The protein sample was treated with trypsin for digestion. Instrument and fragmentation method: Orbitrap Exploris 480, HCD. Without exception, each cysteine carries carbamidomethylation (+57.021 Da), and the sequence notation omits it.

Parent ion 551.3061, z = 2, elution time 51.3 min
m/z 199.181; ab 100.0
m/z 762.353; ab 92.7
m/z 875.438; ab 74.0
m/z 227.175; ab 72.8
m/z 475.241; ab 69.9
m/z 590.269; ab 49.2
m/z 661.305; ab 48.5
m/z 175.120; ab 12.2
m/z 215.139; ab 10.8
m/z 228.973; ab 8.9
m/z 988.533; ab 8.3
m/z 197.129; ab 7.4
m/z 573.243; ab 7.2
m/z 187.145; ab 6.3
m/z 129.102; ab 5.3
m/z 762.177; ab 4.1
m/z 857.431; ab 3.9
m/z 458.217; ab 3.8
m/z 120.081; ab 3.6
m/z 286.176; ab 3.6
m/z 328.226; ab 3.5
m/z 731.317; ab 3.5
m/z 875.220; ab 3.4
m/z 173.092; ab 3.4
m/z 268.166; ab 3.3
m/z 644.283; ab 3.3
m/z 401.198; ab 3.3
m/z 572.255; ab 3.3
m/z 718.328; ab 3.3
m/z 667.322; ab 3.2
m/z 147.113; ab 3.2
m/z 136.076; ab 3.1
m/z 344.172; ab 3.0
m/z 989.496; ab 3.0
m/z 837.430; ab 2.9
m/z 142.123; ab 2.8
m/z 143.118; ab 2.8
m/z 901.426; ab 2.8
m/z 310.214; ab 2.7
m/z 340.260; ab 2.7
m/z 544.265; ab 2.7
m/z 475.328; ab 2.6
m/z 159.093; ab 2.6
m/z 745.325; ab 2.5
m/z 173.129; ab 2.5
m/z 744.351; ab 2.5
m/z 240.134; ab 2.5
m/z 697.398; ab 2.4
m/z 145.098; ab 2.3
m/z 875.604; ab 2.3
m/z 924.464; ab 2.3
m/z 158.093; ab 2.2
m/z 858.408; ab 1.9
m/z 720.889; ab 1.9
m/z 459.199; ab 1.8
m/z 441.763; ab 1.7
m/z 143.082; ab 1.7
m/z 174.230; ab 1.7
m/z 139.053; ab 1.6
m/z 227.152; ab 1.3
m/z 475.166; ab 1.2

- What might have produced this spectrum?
  LLITADGGWR (99%)

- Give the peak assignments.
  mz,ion
145.10,internal TA-CO
158.09,y1-NH3
159.09,imm W
173.09,internal TA
175.12,y1
187.15,internal IT-CO
197.13,internal IT-H2O
199.18,a2
215.14,internal IT
227.18,b2
268.17,internal ITA-H2O
286.18,internal ITA
310.21,internal LIT-H2O
328.23,internal LIT
340.26,b3
344.17,y2-NH3
401.20,y3-NH3
458.22,y4-NH3
475.24,y4
572.26,y5-H2O
573.24,y5-NH3
590.27,y5
644.28,y6-NH3
661.31,y6
745.33,y7-NH3
762.35,y7
857.43,y8-H2O
858.41,y8-NH3
875.44,y8